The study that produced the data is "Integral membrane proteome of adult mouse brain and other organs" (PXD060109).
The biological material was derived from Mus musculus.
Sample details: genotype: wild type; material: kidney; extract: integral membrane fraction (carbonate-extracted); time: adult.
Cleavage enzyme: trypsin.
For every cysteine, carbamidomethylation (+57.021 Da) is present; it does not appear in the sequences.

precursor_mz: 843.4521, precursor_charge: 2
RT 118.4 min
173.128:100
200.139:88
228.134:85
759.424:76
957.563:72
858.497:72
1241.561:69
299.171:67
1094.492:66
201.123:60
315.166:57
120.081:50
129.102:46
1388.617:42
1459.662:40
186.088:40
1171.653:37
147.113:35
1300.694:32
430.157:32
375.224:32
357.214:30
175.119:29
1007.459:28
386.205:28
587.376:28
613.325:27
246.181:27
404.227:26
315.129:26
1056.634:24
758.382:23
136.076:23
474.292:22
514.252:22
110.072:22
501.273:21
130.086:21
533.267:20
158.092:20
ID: SINAEDVVVGDLVEVK [almost certain, 99%]
Mods: none
Chemical formula: C73H124N18O27
Precursor mass error: +0.8 ppm
Intensity explained: 69%
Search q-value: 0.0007
Organism: Mus musculus
Neutral mass: 1684.890 Da
Residues whose order the peaks leave open: S1-I2, G10-D11
Ions assigned: 129.102 -> y(1)-H2O, 130.086 -> y(1)-NH3, 147.113 -> y(1), 158.092 -> int NA-CO, 173.128 -> a(2), 186.088 -> int NA, 200.139 -> int IN-CO, 201.123 -> b(2), 228.134 -> int IN, 246.181 -> y(2), 299.171 -> int INA, 315.129 -> int NAE, 315.166 -> b(3), 357.214 -> y(3)-H2O, 375.224 -> y(3), 386.205 -> b(4), 430.157 -> int NAED, 474.292 -> y(4), 587.376 -> y(5), 759.424 -> y(7), 858.497 -> y(8), 957.563 -> y(9), 1056.634 -> y(10), 1171.653 -> y(11), 1300.694 -> y(12)